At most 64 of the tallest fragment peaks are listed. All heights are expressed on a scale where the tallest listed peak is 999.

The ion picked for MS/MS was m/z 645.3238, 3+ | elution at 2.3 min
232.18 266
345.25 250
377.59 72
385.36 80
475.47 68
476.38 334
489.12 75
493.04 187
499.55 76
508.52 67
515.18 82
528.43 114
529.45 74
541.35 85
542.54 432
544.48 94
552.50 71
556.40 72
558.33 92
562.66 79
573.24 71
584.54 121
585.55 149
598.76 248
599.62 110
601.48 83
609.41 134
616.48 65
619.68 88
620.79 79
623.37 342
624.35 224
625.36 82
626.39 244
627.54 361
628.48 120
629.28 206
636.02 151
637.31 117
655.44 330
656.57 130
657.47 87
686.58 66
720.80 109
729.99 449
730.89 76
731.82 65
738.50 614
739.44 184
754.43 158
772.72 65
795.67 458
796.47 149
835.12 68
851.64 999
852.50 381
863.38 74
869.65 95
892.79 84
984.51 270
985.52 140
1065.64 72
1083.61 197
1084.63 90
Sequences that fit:
* [+42.0106]-LTNANVVDDVIDFMLGR (leaning, 75%)
Assignments:
232.18: y2
345.25: y3
476.38: y4
493.04: b9^2
542.54: b10^2
556.40: b5
598.76: b11^2
623.37: y5
637.31: b6-18
655.44: b6
729.99: b13^2
738.50: y6
739.44: y6+i
754.43: b7
795.67: b14^2
851.64: y7
852.50: y7+i
984.51: b9
985.52: b9+i
1065.64: y9
1083.61: b10
1084.63: b10+i

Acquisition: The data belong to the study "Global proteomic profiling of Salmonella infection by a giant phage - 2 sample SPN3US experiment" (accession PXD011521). Proteins were proteolysed with trypsin. Mass spectrometer used: LTQ Orbitrap Velos. The fragment scans are low resolution (about ±0.5 m/z).